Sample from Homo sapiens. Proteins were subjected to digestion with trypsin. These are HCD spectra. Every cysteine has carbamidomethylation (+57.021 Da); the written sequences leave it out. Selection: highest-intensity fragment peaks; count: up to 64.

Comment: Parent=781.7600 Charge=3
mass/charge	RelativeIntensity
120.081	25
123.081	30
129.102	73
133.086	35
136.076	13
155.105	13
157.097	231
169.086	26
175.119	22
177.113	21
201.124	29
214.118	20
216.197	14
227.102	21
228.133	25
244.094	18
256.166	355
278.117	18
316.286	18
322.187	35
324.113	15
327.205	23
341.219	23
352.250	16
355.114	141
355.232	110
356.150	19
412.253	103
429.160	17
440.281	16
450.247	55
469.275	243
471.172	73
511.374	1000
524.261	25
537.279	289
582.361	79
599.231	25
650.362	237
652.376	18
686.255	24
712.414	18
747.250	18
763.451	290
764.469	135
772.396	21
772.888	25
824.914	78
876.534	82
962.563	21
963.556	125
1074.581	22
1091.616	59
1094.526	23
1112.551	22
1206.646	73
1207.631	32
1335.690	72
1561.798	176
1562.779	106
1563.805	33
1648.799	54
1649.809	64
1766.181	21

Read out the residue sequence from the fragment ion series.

The precursor at m/z 781.7600, charge 3+, has a neutral mass of 2342.258 Da.

y series | from C-terminus | start H2O + H+ (19.018):
y1 175.119: +156.101 = R
y2 322.187: +147.068 = F
y3 450.247: +128.060 = Q
y4 537.279: +87.032 = S
y5 650.362: +113.083 = L/I
y6 763.451: +113.089 = L/I
y7 876.534: +113.083 = L/I
y8 963.556: +87.022 = S
y9 1091.616: +128.060 = Q
y10 1206.646: +115.030 = D
y11 1335.690: +129.044 = E
y13 1561.798: +226.108 = a gap that may be E + P (this step gives no order)
What is left from the last y ion to MH+: 781.47 = unidentified residues

b-ion ladder, read starting at the N-terminus, from a single proton (1.007):
b 157.097: +156.090 = a gap that may be R, or G + V (this step gives no order)
b 256.166: +99.069 = V
b 355.232: +99.066 = V
b 412.253: +57.021 = G
b 469.275: +57.022 = G
b 582.361: +113.086 = L/I

From b 582.361, y 1561.798 and the neutral mass: 200.11 = a gap that may be L/I + S, or T + V (this step gives no order)

From these steps alone: [gap 156.090]VVGGL[gap 200.11][gap 226.108]EDQSLLLSQFR. I and L are not distinguished.

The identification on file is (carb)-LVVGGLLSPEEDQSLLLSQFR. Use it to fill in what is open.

(carb)-L weighs 156.090, for the gap of 156.090.
LS weighs 200.116, for the gap of 200.11.
PE weighs 226.095, for the gap of 226.108.
The whole peptide comes to 2342.248 Da, against 2342.258 measured.

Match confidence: 0.99
Fragment ions:
immonium F: 120.08
a1: 129.10
b1: 157.10
y1: 175.12
int LS: 201.12
int VGG: 214.12
int PE: 227.10
int GGL: 228.13
int DQ: 244.09
b2: 256.17
y2: 322.19
int VGGL: 327.21
int GGLL: 341.22
b3: 355.23
b4: 412.25
y3: 450.25
b5: 469.28
int PEED: 471.17
y4: 537.28
b6: 582.36
int PEEDQ: 599.23
y5: 650.36
y6: 763.45
b8-H2O: 764.47
y13-H2O++: 772.40
y13-NH3++: 772.89
y14++: 824.91
y7: 876.53
y8: 963.56
y9-NH3: 1074.58
y9: 1091.62
y10: 1206.65
y11: 1335.69
y13: 1561.80
b15-H2O: 1562.78
b15-NH3: 1563.81
y14: 1648.80
y14 isotope: 1649.81